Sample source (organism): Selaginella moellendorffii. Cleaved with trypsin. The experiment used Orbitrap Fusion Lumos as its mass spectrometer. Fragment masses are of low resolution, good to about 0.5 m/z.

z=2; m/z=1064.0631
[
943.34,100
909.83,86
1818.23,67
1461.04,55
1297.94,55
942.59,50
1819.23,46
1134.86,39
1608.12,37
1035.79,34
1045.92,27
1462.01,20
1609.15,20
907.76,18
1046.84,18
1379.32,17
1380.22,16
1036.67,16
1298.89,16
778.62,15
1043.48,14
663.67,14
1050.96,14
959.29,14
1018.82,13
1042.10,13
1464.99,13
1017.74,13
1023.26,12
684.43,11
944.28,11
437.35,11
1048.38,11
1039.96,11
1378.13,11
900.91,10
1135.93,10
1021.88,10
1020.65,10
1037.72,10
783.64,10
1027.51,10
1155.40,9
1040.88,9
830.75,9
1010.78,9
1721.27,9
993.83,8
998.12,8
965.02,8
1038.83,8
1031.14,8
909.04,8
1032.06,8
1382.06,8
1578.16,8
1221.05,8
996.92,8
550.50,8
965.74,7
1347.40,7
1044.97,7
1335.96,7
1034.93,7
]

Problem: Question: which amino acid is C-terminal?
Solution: Residue: arginine (R).

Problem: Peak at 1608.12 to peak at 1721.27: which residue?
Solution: The residue mass of leucine or isoleucine (L/I) is 113.08, which matches the gap of 113.15.

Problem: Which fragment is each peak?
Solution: 437.35 y3 +FDR, 550.50 y4 +L, 663.67 y5 +L, 778.62 y6 +D, 907.76 y7 +E, 1035.79 y8 +Q, 1134.86 y9 +V, 1297.94 y10 +Y, 1461.04 y11 +Y, 1608.12 y12 +F, 1721.27 y13 +I, 1818.23 y14 +P, 909.83 y14++, 959.29 y15++ +V, 830.75 b7, 993.83 b8 +Y, 1221.05 b10 +VQ, 1464.99 b12 +ED, 1578.16 b13 +L, 1017.74 y8-H2O, 1018.82 y8-NH3, 900.91 y14-H2O++, 965.74 a8, 1036.67 y8 isotope, 1135.93 y9 isotope, 1298.89 y10 isotope, 1462.01 y11 isotope, 1609.15 y12 isotope, 1819.23 y14 isotope

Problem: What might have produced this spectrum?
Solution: LPVPIFYYVQEDLLFDR
Posterior probability: 0.99

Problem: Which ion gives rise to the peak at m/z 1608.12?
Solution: m/z 1608.12 is identified as y12, representing the last 12 residues (FYYVQEDLLFDR), charge 1+.

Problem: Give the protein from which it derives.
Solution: PRISE-like Rossmann-fold domain-containing protein (SELMODRAFT_448625, D8T8P9), residues 146 to 162.